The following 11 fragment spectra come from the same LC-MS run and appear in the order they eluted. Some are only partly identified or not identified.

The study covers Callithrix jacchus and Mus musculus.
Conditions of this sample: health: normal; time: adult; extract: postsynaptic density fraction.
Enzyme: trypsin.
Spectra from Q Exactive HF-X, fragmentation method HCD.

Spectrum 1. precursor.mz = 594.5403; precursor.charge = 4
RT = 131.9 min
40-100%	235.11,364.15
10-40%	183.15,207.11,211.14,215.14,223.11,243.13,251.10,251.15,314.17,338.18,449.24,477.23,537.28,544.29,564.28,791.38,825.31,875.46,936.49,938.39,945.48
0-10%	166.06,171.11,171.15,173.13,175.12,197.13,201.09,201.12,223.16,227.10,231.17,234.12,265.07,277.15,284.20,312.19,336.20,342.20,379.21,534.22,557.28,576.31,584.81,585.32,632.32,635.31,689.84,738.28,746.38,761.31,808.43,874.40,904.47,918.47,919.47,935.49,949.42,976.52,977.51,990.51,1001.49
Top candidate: VVHLYRN[Deamidated]GKDQDGEQAPEYR
P(correct): 75%
Alternatives: anything else, 25%
Identified fragments:
m/z 171.15: a2
m/z 175.12: y1
m/z 314.17: b8^3+
m/z 336.20: b3
m/z 338.18: y2
m/z 564.28: y4
m/z 635.31: y5
m/z 874.40: y7-H2O

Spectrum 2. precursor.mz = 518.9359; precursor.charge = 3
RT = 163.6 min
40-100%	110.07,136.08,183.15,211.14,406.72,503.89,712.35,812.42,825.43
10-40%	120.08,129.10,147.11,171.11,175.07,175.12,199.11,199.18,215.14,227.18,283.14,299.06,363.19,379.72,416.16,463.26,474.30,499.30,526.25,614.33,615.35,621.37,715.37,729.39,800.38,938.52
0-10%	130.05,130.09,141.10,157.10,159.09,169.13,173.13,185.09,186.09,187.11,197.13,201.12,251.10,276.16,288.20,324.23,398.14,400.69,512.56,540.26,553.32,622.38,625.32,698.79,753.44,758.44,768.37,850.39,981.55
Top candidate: DSGGGTVDLTVHQIR
P(correct): 60%
Alternatives: anything else, 40%
Identified fragments:
m/z 110.07: immonium H
m/z 175.07: a2
m/z 175.12: y1
m/z 288.20: y2
m/z 553.32: y4
m/z 753.44: y6
m/z 981.55: y8

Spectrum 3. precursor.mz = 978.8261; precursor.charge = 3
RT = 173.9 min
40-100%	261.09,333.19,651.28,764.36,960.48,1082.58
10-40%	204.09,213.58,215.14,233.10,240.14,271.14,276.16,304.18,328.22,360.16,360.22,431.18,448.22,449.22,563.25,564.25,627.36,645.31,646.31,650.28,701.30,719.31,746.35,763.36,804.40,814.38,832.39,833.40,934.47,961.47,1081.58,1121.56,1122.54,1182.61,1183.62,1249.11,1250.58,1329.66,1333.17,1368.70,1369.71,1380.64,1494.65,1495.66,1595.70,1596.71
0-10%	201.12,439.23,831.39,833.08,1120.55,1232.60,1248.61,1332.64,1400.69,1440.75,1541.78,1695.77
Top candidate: AQAPAPPAEEPKPVEAPAANSDQTVAVKE + a sodium ion in place of a proton (+21.982 Da) (site open)
P(correct): 40%
Alternatives: anything else, 60%
Identified fragments:
m/z 271.14: b3
m/z 276.16: y2
m/z 439.23: b5
m/z 833.40: b9
m/z 1232.60: y12
m/z 1248.61: y24^2+
m/z 1249.11: y24^2+ M+1
m/z 1329.66: y13
m/z 1332.64: y26^2+
m/z 1400.69: y14

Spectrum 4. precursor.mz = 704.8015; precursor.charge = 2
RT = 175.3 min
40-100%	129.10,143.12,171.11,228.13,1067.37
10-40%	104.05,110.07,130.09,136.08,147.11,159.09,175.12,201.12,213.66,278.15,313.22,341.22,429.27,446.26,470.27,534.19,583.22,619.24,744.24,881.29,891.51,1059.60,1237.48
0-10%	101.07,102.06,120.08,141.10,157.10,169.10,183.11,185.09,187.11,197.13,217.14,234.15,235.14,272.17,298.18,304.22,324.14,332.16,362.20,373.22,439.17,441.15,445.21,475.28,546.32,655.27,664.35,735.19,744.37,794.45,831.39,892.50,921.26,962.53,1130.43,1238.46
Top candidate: AVGIWHC[Carboxymethyl]GSC[Carboxymethyl]MK selected as M+1
P(correct): 99%
Molecular formula: C59H90N16O18S3; Bond coverage: 9 of 11
Identified fragments:
m/z 104.05: immonium M
m/z 110.07: immonium H
m/z 129.10: y1-H2O
m/z 130.09: y1-NH3
m/z 143.12: a2
m/z 147.11: y1
m/z 157.10: int. VG
m/z 159.09: immonium W
m/z 171.11: b2
m/z 228.13: b3
m/z 278.15: y2
m/z 313.22: a4
m/z 324.14: int. WH
m/z 341.22: b4
m/z 439.17: y3
m/z 441.15: y7^2+
m/z 534.19: y8^2+
m/z 583.22: y5
m/z 619.24: y10^2+
m/z 664.35: b6
m/z 744.24: y6
m/z 881.29: y7
m/z 1067.37: y8
m/z 1130.43: b10
m/z 1237.48: y10

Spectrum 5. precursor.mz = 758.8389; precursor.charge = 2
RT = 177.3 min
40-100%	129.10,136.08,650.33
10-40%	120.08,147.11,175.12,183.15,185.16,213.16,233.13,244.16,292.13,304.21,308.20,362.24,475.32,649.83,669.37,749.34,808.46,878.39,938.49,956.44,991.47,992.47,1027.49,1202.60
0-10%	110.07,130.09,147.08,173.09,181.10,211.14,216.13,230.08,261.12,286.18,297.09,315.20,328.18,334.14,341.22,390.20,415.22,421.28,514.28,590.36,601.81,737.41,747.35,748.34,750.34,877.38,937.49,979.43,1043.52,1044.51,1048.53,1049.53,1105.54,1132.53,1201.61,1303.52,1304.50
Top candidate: IVYC[Carboxymethyl]TMEVEGGEK selected as M+1
P(correct): 90%
Molecular formula: C64H102N14O24S2; Bond coverage: 6 of 12
Identified fragments:
m/z 129.10: y1-H2O
m/z 130.09: y1-NH3
m/z 136.08: immonium Y
m/z 147.11: y1
m/z 185.16: a2
m/z 213.16: b2
m/z 390.20: y4
m/z 747.35: y7
m/z 749.34: prec-H2O^2+
m/z 878.39: y8
m/z 979.43: y9
m/z 1303.52: y11

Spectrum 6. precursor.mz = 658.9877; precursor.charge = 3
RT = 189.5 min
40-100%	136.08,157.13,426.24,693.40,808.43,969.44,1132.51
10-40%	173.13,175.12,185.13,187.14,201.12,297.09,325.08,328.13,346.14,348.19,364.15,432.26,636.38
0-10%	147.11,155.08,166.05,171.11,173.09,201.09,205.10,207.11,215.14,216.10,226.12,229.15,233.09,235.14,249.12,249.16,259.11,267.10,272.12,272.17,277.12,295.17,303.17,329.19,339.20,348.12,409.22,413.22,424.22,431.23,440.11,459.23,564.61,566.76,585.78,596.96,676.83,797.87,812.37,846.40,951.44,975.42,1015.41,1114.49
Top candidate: not identified

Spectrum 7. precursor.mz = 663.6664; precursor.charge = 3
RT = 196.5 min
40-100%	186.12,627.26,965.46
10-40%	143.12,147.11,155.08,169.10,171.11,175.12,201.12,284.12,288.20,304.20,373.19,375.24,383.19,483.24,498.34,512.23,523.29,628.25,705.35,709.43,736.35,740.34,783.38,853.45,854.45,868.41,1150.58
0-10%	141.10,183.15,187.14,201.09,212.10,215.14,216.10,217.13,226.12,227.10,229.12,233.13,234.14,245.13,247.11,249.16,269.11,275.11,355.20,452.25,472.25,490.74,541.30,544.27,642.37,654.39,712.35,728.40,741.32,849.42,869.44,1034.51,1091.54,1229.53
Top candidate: AVNTFVKDC[Carboxymethyl]EDPNPLIR
P(correct): 80%
Alternatives: anything else, 20%
Identified fragments:
m/z 143.12: a2
m/z 171.11: b2
m/z 175.12: y1
m/z 288.20: y2
m/z 498.34: y4
m/z 709.43: y6
m/z 1229.53: y10

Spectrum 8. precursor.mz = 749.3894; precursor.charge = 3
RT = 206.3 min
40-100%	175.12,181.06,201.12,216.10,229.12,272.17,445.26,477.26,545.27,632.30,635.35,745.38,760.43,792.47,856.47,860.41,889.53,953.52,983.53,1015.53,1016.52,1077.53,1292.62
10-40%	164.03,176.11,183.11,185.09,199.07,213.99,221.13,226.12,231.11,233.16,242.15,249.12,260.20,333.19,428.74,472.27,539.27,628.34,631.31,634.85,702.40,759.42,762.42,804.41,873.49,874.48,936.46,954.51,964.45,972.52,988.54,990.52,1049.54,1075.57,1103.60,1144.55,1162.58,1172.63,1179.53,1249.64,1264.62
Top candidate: SQPSYERPSFLPPGPGLM[Oxidation]LR selected as M+1
P(correct): 85%
Alternatives: anything else, 15%
Molecular formula: C101H157N27O29S; Bond coverage: 5 of 19
Identified fragments:
m/z 175.12: y1
m/z 199.07: b2-NH3
m/z 216.10: b2
m/z 428.74: y8^2+
m/z 445.26: y9-CH4SO^2+
m/z 477.26: y9^2+
m/z 759.42: y7
m/z 792.47: y8-CH4SO
m/z 856.47: y8
m/z 889.53: y9-CH4SO
m/z 953.52: y9
m/z 983.53: y18-CH4SO^2+
m/z 1015.53: y18^2+
m/z 1264.62: a11
m/z 1292.62: b11

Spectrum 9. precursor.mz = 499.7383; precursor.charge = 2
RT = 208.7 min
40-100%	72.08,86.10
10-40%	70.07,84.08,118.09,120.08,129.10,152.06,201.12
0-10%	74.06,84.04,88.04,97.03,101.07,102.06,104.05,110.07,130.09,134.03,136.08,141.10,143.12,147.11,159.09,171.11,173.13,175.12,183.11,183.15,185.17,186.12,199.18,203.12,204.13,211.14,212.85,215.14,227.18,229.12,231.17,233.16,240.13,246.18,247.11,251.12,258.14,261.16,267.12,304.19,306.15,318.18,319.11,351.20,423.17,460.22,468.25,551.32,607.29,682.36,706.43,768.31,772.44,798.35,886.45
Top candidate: KAC[Carboxymethyl]VFC[Carboxymethyl]LV
P(correct): 45%
Alternatives: anything else, 55%
Identified fragments:
m/z 72.08: immonium V
m/z 84.08: immonium K-NH3
m/z 86.10: immonium L/I
m/z 118.09: y1
m/z 120.08: immonium F
m/z 183.11: b2-NH3
m/z 231.17: y2
m/z 460.22: b4
m/z 607.29: b5
m/z 768.31: b6

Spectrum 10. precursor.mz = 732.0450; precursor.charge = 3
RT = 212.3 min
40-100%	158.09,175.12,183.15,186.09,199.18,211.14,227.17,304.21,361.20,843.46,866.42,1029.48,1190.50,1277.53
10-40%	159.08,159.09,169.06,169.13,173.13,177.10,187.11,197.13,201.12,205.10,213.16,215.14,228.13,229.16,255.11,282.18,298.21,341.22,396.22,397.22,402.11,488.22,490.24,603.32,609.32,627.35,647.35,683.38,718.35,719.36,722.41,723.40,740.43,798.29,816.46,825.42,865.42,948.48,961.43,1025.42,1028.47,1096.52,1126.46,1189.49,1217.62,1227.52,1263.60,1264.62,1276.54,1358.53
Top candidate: ILATGANVILTTGGIDDM[Oxidation]C[Carboxymethyl]LK selected as M+1
P(correct): 90%
Molecular formula: C93H161N23O33S2; Bond coverage: 7 of 20
Identified fragments:
m/z 199.18: a2
m/z 227.17: b2
m/z 298.21: b3
m/z 718.35: y13-H2O^2+
m/z 722.41: b8-H2O
m/z 723.40: b8-NH3
m/z 740.43: b8
m/z 798.29: y6
m/z 961.43: y9-CH4SO
m/z 1025.42: y9
m/z 1126.46: y10
m/z 1227.52: y11

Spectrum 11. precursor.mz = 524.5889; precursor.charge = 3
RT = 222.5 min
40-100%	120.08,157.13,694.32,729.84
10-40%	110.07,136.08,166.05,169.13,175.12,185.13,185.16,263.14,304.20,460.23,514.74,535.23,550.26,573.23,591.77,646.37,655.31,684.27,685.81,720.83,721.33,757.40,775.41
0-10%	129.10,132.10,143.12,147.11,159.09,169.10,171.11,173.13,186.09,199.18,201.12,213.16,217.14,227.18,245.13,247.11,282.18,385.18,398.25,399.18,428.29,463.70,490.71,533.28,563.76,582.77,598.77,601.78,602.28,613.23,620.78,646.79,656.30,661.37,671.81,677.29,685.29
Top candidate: LAGQFLEELRNPF with a calcium ion in place of two protons (+37.947 Da) (unlocalised)
P(correct): 90%
Identified fragments:
m/z 120.08: immonium F
m/z 157.13: a2
m/z 185.13: b2
m/z 186.09: int. GQ
m/z 263.14: y2
m/z 533.28: y4
m/z 601.78: y9^2+
m/z 602.28: y9^2+ M+1
m/z 646.37: y5
m/z 646.79: b11-NH3^2+
m/z 655.31: b11^2+
m/z 694.32: y11^2+
m/z 720.83: y12-H2O^2+
m/z 721.33: y12-NH3^2+
m/z 729.84: y12^2+
m/z 757.40: y6-H2O
m/z 775.41: y6